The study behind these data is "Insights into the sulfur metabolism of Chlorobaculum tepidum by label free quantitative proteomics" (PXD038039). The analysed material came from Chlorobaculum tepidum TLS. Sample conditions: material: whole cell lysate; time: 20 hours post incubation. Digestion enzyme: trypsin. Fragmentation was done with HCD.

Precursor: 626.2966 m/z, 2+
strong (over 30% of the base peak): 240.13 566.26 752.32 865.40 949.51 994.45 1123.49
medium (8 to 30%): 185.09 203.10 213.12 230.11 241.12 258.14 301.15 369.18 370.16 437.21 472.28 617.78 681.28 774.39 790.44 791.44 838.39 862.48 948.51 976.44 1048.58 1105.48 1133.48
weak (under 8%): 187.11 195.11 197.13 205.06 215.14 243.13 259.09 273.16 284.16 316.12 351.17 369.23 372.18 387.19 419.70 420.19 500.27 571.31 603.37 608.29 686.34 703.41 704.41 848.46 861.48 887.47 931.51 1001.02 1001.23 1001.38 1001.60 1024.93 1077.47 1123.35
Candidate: KEEIADEFDR
Probability correct: 0.99
Monoisotopic mass: 1250.5779 Da; Precursor mass error: +0.6 ppm; Backbone bonds with an ion: 8 of 9; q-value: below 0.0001; Species: Chlorobaculum tepidum; Order not fixed by the main ion series: F8-D9
Ions assigned:
mz,ion
215.14,internal EI-CO
240.13,b2-H2O
241.12,b2-NH3
243.13,internal EI
258.14,b2
259.09,internal EE
316.12,internal ADE
369.18,b3-H2O
370.16,b3-NH3
372.18,internal EEI
387.19,b3
420.19,y3-NH3
437.21,y3
472.28,a4
500.27,b4
566.26,y4
571.31,b5
617.78,prec-NH3^2
681.28,y5
686.34,b6
752.32,y6
865.40,y7
976.44,y8-H2O
994.45,y8
1077.47,b9
1105.48,y9-H2O
1123.49,y9
Probably mixed in: TTVSASTATAIAR [z=2] - b2 203.10, y7 703.41, y8 790.44, y9 861.48, y10 948.51